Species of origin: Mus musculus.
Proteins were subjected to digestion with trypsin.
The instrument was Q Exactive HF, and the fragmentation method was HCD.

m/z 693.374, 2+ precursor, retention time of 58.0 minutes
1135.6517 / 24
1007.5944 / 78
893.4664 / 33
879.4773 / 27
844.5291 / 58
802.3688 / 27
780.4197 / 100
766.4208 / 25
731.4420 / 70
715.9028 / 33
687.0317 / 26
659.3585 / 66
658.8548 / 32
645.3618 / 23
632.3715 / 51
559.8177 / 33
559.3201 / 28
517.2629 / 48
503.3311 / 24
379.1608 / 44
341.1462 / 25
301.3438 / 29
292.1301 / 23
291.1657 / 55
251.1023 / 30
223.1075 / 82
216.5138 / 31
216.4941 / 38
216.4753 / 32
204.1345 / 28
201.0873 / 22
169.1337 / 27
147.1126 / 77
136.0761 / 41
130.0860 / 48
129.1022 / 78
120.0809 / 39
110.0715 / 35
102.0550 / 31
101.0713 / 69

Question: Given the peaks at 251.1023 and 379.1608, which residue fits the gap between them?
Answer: The peaks are 128.0585 apart, matching glutamine (Q) with residue mass 128.0586.

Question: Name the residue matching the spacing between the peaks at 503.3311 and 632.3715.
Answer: The spacing comes out at 129.0404. That corresponds to glutamate (E), residue mass 129.0426.

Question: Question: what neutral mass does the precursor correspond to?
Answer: 1384.733 Da = 2 × (m/z − 1.00728).

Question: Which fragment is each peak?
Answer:
  101.07 imm. Q
  102.06 imm. E
  129.10 y1-H2O
  130.09 y1-NH3
  136.08 imm. Y
  147.11 y1
  223.11 a2
  251.10 b2
  292.13 internal-YQ
  379.16 b3
  503.33 y4
  559.32 y9-H2O(2+)
  559.82 y9-NH3(2+)
  632.37 y5
  731.44 y6
  844.53 y7
  1007.59 y8
  1135.65 y9

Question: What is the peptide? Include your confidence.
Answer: SYQYLVESIRK - confident

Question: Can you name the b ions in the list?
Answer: b2 and b3.